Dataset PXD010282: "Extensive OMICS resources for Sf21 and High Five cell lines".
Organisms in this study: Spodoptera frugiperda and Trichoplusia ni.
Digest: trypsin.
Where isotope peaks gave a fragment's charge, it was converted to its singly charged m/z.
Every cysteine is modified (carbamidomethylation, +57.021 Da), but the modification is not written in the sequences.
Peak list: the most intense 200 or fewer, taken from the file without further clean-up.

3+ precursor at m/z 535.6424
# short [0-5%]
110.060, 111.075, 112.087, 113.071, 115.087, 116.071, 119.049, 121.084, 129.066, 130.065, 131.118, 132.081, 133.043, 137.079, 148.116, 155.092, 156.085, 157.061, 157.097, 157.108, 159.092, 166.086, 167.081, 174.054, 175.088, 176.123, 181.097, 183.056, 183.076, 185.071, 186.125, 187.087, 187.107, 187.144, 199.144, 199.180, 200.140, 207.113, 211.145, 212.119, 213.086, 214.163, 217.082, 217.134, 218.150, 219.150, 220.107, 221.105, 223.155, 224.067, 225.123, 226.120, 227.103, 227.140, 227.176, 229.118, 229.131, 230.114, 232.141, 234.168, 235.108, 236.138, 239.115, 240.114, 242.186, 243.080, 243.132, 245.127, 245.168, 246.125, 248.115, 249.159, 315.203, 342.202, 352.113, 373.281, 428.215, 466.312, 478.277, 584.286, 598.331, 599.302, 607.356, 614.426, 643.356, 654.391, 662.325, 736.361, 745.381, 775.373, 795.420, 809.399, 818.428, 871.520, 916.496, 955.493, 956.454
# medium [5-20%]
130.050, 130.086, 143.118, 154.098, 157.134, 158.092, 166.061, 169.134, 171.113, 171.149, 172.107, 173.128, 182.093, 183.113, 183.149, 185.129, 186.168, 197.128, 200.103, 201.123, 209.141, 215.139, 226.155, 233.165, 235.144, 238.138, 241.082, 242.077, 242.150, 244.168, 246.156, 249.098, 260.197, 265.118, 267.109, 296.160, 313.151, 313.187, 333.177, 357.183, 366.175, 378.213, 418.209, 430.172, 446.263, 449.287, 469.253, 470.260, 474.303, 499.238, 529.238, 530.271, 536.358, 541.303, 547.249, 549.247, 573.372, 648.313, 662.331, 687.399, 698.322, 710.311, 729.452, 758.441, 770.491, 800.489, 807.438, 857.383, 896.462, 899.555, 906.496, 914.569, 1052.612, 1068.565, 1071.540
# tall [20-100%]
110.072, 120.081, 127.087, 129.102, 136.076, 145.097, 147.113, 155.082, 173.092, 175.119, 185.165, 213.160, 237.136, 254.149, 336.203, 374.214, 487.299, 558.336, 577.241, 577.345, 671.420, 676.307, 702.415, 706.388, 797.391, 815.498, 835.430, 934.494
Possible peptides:
- VHVLQEEVLALQAR: confident, 99%
Formula: C71H121N21O21
Monoisotopic mass: 1603.9046 Da
Matched intensity: 32%
Cleavages seen: 12 of 13
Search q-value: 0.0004
Order taken from the database: V1-H2
Matched peaks: 558.336 is y5 | 671.420 is y6 | 110.072 is immonium H | 487.299 is y4 | 237.136 is b2 | 336.203 is b3 | 835.430 is b7 | 175.119 is y1 | 706.388 is b6 | 934.494 is b8 | 374.214 is y3 | 577.345 is b5 | 449.287 is b4 | 770.491 is y7 | 313.187 is ALQ internal | 470.260 is VLQE internal | 209.141 is a2 | 158.092 is y1-NH3 | 246.156 is y2 | 541.303 is y5-NH3 | 238.138 is b2 iso1 | 807.438 is a7 | 342.202 is EVL internal | 607.356 is b11-H2O 2+ | 478.277 is HVLQ internal | 112.087 is immonium R-NH3 | 654.391 is y6-NH3 | 229.131 is y2-NH3 | 176.123 is y1 iso1 | 157.108 is y1-H2O | 111.075 is immonium H iso1 | 916.496 is b8-H2O